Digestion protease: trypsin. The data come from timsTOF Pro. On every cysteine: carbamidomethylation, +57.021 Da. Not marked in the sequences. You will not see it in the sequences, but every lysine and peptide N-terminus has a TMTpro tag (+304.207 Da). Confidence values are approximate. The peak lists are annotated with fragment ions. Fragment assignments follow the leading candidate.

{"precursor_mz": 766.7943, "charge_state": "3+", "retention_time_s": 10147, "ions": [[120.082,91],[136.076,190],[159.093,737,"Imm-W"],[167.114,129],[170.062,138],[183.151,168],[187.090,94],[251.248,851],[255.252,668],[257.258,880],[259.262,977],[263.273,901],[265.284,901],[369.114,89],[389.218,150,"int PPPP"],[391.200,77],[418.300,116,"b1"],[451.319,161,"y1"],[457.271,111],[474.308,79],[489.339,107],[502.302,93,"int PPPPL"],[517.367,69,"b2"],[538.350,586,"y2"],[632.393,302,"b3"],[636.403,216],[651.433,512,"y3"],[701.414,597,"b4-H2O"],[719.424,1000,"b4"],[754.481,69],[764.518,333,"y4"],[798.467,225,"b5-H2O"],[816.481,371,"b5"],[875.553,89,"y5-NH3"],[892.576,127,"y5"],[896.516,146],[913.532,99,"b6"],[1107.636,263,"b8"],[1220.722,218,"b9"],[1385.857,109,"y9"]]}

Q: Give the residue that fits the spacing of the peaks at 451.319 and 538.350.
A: The residue mass of serine (S) is 87.032, which matches the gap of 87.031.

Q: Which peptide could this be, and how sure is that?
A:
#1 LVDSPPPPLWQLISK (confidence 0.99)

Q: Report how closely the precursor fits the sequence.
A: The error is -1.5 ppm relative to the theoretical m/z of 766.7954.